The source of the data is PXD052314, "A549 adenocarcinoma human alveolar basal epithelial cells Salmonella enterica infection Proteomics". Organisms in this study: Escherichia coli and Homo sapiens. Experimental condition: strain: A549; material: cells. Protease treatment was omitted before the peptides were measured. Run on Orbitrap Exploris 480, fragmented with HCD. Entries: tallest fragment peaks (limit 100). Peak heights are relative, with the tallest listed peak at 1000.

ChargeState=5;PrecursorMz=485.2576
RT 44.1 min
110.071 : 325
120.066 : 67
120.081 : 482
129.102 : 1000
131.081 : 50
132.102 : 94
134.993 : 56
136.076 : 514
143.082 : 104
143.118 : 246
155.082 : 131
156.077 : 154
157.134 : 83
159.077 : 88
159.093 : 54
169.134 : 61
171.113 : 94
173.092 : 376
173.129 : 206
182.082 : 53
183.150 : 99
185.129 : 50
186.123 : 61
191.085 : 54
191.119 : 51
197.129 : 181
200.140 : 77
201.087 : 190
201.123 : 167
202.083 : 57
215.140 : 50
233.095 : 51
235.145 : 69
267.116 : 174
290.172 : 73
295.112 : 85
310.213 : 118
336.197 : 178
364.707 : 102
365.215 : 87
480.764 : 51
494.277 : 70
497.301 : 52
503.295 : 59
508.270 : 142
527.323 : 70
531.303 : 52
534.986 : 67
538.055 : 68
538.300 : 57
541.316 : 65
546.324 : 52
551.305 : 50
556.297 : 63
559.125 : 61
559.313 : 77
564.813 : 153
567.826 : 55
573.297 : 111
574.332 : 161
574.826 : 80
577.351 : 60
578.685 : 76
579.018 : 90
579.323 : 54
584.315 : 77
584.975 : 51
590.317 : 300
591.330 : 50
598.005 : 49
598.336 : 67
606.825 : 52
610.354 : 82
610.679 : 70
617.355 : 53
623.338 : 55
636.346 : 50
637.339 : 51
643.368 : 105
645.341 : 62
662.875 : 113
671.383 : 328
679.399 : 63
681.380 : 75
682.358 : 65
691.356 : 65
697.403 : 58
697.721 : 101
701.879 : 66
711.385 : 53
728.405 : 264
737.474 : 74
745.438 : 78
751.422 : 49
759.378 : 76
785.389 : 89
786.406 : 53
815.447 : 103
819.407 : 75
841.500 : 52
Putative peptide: AEMYVAKFAAKGEGQLGPAERAK, probability 99%
Modified residues: none | Formula: C107H172N30O32S | Calculated monoisotopic mass: 2421.2475 Da | Backbone bonds with an ion: 11 of 22 | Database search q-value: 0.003 | Protein match: Elongation factor 2 (EEF2, P13639) | Protein positions: 229-251 | Taxon: Homo sapiens | Order not shown by the fragments: A1-E2, V5-K7, F8-K11, G12-Q15, E20-A22
Identified fragments:
ion	m/z
imm(F)	120.081
y1-H2O	129.102
imm(Y)	136.076
a2	173.092
y2-H2O	200.140
b2	201.087
y2-NH3	201.123
y6 2+	336.197
y7 2+	364.707
y4	503.295
y5	574.332
y12 2+	606.825
y19 3+	643.368
y6	671.383
y20 3+	697.721
y7-NH3	711.385
y7	728.405
b22 3+	759.378
y16 2+	815.447
y8	841.500